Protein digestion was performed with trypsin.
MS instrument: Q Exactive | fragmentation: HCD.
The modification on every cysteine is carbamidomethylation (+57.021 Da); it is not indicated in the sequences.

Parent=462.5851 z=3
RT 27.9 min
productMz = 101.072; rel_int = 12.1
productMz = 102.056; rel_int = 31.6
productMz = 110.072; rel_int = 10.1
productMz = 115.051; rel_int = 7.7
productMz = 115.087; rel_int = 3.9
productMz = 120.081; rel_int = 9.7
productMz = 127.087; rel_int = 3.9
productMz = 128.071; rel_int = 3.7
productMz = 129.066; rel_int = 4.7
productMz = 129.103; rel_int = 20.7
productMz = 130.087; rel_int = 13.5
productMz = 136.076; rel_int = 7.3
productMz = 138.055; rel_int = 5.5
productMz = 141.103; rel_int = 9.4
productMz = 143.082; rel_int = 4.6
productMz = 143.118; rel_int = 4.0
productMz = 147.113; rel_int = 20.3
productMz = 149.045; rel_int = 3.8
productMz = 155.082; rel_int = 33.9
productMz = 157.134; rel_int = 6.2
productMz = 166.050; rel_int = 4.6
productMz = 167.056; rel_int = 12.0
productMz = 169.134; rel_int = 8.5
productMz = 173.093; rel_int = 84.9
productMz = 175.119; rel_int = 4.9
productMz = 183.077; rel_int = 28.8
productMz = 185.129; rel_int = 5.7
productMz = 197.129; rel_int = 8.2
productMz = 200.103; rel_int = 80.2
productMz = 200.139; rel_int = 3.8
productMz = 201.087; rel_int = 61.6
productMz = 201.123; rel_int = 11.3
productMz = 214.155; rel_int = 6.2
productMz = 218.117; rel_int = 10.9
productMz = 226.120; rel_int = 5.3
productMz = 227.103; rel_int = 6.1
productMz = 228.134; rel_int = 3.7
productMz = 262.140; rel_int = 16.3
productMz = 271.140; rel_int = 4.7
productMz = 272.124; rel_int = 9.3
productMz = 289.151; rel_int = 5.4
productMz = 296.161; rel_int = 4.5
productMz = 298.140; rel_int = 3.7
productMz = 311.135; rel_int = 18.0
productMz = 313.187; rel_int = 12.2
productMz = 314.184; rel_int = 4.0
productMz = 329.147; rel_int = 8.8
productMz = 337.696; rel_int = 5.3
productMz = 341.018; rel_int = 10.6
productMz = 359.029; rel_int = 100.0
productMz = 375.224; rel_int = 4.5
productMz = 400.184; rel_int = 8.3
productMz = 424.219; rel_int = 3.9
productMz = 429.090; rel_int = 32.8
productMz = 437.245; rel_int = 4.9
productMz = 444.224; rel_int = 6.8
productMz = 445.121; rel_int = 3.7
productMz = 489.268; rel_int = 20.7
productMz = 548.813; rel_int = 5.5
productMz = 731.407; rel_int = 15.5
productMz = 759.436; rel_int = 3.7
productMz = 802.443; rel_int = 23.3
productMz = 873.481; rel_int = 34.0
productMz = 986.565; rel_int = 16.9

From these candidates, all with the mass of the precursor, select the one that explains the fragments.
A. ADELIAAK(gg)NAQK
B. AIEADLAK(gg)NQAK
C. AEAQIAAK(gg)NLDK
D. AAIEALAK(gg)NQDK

Answer: C
Matched b and y ions per candidate: 1 for A, 2 for B, 12 for C and 3 for D.

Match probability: 0.99
Identified fragments:
101.072: imm Q
102.056: imm E
129.103: y1-H2O
130.087: y1-NH3
147.113: y1
173.093: a2
183.077: b2-H2O
201.087: b2
262.140: y2
272.124: b3
311.135: int(EAQ-H2O)
313.187: int(AQI)
329.147: int(EAQ)
375.224: y3
400.184: b4
437.245: y7^2
489.268: y4
548.813: y9-H2O^2
731.407: y5
802.443: y6
873.481: y7
986.565: y8